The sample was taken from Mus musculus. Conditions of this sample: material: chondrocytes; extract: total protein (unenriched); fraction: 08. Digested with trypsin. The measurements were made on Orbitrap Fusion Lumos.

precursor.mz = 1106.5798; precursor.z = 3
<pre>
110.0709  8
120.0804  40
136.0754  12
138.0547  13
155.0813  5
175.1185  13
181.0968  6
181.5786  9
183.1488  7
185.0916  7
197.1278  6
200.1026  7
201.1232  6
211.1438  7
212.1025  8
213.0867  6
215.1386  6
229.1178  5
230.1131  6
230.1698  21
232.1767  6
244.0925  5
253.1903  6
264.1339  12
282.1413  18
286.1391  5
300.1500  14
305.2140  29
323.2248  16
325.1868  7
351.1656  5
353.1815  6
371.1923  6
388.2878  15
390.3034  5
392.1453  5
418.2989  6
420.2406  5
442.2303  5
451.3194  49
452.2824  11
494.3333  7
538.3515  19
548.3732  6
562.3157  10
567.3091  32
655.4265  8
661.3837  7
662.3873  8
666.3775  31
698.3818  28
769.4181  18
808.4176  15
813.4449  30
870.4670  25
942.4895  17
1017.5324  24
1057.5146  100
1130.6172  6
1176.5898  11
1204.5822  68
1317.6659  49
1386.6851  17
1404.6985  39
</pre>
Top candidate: (+304.21)-FDVFEDFISPTTAAQTLLFTAC(+57.02)SK(+304.21) - 99%
Molecular formula: C140[13C]14H235N29[15N]4O45S
Monoisotopic mass: 3316.7187 Da
Precursor error: -0.3 ppm
Bond coverage: 16 of 23
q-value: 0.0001
Protein: Importin-7 (Ipo7, Q9EPL8)
Position in protein: 380-403
Species: Mus musculus
Precursor neutral mass: 3316.718 Da
Peak assignments:
F immonium	120.0804
SP internal	185.0916
TL-H2O internal	197.1278
AQ internal	200.1026
IS internal	201.1232
QT-H2O internal	212.1025
TL internal	215.1386
QT internal	230.1131
SPT internal	286.1391
tag ion	305.2140
PTTA internal	371.1923
FED internal	392.1453
PTTAA internal	442.2303
y1	451.3194
b1	452.2824
y2	538.3515
b2	567.3091
b3	666.3775
y3	698.3818
y4	769.4181
b4	813.4449
y5	870.4670
b5	942.4895
y6	1017.5324
b6	1057.5146
y7	1130.6172
a7	1176.5898
b7	1204.5822
b8	1317.6659
b9-H2O	1386.6851
b9	1404.6985